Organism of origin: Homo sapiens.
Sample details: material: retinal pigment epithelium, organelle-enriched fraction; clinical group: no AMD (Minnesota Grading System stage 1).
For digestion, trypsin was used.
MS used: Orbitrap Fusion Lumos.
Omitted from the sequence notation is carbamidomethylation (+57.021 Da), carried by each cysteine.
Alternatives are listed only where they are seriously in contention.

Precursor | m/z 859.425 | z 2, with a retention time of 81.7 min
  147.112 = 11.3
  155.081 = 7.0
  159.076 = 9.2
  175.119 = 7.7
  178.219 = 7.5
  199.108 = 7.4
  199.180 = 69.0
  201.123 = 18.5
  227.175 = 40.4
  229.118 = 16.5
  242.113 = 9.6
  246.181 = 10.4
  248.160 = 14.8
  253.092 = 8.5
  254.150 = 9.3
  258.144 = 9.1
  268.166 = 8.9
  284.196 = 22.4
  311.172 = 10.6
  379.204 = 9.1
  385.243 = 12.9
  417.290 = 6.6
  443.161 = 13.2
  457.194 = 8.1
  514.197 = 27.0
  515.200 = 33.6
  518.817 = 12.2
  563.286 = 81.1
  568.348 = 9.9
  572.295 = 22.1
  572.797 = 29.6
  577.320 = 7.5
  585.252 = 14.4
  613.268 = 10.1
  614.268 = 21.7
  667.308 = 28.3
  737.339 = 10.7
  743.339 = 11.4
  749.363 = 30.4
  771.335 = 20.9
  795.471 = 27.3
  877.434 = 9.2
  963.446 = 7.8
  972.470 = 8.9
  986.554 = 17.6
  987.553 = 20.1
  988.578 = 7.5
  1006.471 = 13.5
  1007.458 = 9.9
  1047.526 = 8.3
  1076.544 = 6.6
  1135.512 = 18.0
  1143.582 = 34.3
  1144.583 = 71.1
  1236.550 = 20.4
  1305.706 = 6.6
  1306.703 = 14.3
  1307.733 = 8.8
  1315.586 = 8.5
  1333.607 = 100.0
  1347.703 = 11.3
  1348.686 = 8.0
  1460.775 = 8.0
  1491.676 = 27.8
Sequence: LLGTPTEEQWPSMTK
How sure: very high
Other possibilities: -
PTMs: none
Molecular formula: C76H120N18O25S
Calculated mass: 1716.8393 Da
Matched intensity: 49%
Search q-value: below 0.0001
Source protein: Cyclin-dependent kinase 5 (CDK5, Q00535)
Organism: Homo sapiens
Measured neutral mass: 1716.835 Da
Order not shown by the fragments: P11-S12
Labelled peaks:
ion	m/z
y1	147.112
y2	248.160
y3	379.204
y5	563.286
y6	749.363
y7	877.434
y8	1006.471
y9	1135.512
y10	1236.550
y11	1333.607
y11^2	667.308
y13	1491.676
b2	227.175
b3	284.196
b4	385.243
y11-H2O	1315.586
y13-H2O^2	737.339
a2	199.180
internal-GT	159.076
internal-TP	199.108
internal-PTEE	457.194
internal-PTEEQ	585.252
internal-PTEEQW	771.335